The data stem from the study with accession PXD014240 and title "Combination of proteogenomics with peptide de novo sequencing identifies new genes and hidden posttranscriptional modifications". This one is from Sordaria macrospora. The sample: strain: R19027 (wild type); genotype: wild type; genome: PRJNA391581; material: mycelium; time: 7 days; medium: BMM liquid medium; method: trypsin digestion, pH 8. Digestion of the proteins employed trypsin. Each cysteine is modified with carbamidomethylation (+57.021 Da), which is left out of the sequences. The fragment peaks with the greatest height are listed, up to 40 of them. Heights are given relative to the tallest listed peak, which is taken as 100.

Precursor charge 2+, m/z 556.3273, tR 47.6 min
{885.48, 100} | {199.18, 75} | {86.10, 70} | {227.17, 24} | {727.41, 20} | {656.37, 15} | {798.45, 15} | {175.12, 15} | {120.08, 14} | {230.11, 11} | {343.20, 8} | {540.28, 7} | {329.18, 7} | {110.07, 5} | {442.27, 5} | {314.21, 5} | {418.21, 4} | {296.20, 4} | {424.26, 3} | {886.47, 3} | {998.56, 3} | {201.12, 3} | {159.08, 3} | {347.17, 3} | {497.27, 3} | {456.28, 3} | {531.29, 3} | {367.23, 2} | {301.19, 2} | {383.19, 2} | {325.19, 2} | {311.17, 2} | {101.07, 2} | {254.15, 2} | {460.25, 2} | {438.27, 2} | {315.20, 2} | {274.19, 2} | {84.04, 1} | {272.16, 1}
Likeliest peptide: IISAAVPGLDR, 99%
Elemental formula: C49H86N14O15; Mass error: +0.3 ppm; Share of listed intensity explained: 88%; Bond coverage: 7 of 10; Source protein: chitinase (SMACR_07398, A0A8S8ZNH4); Residues the ladder does not order: V6-P7, G8-D10
Ion assignments: 86.10 is imm. L/I | 159.08 is int SA | 175.12 is y1 | 199.18 is a2 | 201.12 is int IS | 227.17 is b2 | 230.11 is int SAA | 254.15 is int VPG | 272.16 is int ISA | 296.20 is b3-H2O | 314.21 is b3 | 325.19 is int AVPG | 329.18 is int SAAV | 343.20 is int ISAA | 367.23 is b4-H2O | 383.19 is int PGLD | 438.27 is b5-H2O | 456.28 is b5 | 460.25 is y4 | 540.28 is y5-NH3 | 656.37 is y6 | 727.41 is y7 | 798.45 is y8 | 885.48 is y9 | 998.56 is y10